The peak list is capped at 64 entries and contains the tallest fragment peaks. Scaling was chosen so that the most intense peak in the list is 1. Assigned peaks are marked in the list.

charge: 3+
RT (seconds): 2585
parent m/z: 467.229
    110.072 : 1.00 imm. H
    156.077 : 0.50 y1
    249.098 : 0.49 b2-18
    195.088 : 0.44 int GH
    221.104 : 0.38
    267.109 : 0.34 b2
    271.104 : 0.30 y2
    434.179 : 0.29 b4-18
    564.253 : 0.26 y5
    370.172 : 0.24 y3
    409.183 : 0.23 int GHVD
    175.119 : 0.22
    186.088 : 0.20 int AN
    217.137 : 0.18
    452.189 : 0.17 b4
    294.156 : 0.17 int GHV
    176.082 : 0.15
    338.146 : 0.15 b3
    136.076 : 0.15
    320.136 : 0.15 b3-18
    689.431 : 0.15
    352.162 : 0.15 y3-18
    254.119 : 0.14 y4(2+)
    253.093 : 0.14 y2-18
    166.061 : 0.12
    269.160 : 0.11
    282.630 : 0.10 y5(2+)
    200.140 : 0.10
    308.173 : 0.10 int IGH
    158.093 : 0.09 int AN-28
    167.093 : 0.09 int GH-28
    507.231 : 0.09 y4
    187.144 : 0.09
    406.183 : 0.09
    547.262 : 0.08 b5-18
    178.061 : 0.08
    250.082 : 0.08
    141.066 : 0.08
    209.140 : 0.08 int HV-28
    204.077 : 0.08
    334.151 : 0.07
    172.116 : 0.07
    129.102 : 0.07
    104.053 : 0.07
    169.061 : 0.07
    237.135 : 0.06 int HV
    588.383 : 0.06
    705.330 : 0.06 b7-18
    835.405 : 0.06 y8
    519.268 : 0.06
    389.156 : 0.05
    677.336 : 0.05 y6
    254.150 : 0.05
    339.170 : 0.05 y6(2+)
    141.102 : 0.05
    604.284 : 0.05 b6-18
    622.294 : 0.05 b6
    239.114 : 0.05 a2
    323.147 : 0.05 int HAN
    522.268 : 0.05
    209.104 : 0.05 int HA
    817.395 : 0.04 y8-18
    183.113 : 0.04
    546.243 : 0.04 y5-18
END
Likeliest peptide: EHANIGTIGHVDH (almost certain)
Elemental formula: C59H90N20O20; Theoretical neutral mass: 1398.6640 Da; Matched intensity: 71%; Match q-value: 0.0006; Protein: Elongation factor Tu (tuf, P64028); Residues: 11-23; Taxon: Staphylococcus aureus; Measured neutral mass: 1398.665 Da; Stretches of unproven order: E1-H2

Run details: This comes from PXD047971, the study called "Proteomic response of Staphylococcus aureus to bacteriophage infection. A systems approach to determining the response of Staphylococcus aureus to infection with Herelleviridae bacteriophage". The sample comes from Staphylococcus aureus. The sample: strain: SA191REV (sequence type 239); material: cells; medium: LB. For digestion, trypsin was used. Measured on Q Exactive HF.